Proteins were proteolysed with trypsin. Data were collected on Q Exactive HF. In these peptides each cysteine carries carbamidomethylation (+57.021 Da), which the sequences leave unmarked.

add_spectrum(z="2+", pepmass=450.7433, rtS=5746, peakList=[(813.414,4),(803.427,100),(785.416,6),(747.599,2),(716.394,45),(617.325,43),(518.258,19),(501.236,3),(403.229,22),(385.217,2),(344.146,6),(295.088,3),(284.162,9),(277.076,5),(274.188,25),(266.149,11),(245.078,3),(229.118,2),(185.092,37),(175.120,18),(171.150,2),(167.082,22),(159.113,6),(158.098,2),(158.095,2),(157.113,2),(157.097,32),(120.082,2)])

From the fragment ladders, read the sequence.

The precursor, m/z 450.7433 with charge state 2+, has neutral mass 899.472 Da.

The y series goes from the C-terminus, and its starting value is water plus a proton (19.018):
y1 175.120: +156.102 = R
y2 274.188: +99.068 = V
y3 403.229: +129.041 = E
y4 518.258: +115.029 = D
y5 617.325: +99.067 = V
y6 716.394: +99.069 = V
y7 803.427: +87.033 = S
Gap from the last y ion to MH+: 97.05 = P

b series (read from the N-terminus; start 1.007, a proton):
b2 185.092: +184.085 = possibly P + S (order not shown)
b3 284.162: +99.070 = V

Sequence matched: PSVVDEVR (theoretical mass 899.471 Da).

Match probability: 99%
Assigned peaks: a2 157.097; y1-NH3 158.095; b2-H2O 167.082; y1 175.120; b2 185.092; int EV 229.118; int DE 245.078; b3-H2O 266.149; y2 274.188; b3 284.162; int VDE 344.146; y3-H2O 385.217; y3 403.229; y4-NH3 501.236; y4 518.258; y5 617.325; y6 716.394; y7-H2O 785.416; y7 803.427